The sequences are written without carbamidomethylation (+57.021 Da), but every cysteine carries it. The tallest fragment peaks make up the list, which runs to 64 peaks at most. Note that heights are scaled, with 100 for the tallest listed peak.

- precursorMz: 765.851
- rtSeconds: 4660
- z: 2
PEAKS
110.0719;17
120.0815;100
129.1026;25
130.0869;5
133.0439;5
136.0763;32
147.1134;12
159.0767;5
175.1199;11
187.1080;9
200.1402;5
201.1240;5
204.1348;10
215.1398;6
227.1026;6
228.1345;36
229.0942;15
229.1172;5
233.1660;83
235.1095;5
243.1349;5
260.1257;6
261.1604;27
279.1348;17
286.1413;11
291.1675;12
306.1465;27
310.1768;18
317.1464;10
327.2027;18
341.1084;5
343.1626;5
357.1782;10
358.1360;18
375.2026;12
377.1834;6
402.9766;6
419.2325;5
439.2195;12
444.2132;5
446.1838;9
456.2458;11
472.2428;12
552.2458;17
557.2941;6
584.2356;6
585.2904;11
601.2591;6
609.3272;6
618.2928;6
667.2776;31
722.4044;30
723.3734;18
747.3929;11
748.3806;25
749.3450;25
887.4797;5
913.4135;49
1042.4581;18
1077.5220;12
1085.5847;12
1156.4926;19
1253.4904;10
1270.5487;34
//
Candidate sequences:
1. FINNEFVDCTSGK (prob. 0.99)
Modified residues: only the fixed ones
Matched intensity: 54%
Bonds covered: 9 of 12
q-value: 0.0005
Observed mass: 1529.687 Da
Order not fixed by the main ion series: F1-I2, F6-V7, C9-T10
Interpreted peaks: 120.08 is immonium F, 129.10 is y1-H2O, 130.09 is y1-NH3, 133.04 is immonium C(cam), 147.11 is y1, 187.11 is y2-NH3, 200.14 is int(IN-CO), 204.13 is y2, 228.13 is int(IN), 229.09 is int(NN), 233.17 is a2, 261.16 is b2, 291.17 is y3, 358.14 is int(NNE), 375.20 is b3, 552.25 is y5, 601.26 is b5-NH3, 618.29 is b5, 667.28 is y6, 913.41 is y8, 1042.46 is y9, 1156.49 is y10, 1270.55 is y11

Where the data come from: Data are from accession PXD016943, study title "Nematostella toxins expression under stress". Source species: Nematostella vectensis. The sample: material: whole polyps (3 females pooled); strain: North Carolina population; treatment: control (20 °C, normal conditions). Digestion of the proteins employed trypsin. Measured on Q Exactive (HCD).